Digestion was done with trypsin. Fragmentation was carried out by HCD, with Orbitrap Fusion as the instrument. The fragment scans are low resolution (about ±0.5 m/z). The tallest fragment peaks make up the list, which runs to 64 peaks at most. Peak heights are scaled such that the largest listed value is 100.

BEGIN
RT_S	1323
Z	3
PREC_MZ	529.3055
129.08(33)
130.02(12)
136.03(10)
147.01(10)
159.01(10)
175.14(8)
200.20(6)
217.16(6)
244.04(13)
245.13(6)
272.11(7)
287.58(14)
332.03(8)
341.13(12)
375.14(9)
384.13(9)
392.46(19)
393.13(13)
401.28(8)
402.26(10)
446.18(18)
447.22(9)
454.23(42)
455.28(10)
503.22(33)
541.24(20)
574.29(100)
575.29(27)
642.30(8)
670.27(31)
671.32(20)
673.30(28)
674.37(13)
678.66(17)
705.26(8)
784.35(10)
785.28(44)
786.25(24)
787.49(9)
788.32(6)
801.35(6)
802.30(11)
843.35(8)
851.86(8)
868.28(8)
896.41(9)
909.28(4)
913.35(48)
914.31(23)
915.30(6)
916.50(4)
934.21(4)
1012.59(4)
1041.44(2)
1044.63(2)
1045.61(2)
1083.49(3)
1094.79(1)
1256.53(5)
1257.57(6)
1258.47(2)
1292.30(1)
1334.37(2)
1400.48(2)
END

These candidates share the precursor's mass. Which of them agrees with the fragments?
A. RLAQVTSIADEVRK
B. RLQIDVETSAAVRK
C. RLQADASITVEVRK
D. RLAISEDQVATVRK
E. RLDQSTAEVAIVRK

D, namely RLAISEDQVATVRK. Counting the matched b and y ions gives 5 for A, 4 for B, 4 for C, 21 for D and 4 for E.

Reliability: 0.99
Peak identities:
- 574.29: y5
- 913.35: b8
- 785.28: b7
- 454.23: b4
- 129.08: a1 or y1-H2O
- 503.22: y4
- 670.27: b6
- 673.30: y6
- 575.29: y5 isotope
- 786.25: b7 isotope
- 914.31: b8 isotope
- 541.24: b5
- 287.58: y5 2+
- 393.13: b7 2+
- 674.37: y6 isotope
- 341.13: b3
- 784.35: y7-NH3
- 455.28: b4 isotope
- 147.01: y1
- 402.26: y3
- 136.03: b2 2+
- 384.13: y3-H2O or b7-H2O 2+
- 401.28: y7 2+
- 801.35: y7
- 1012.59: b9
- 1083.49: b10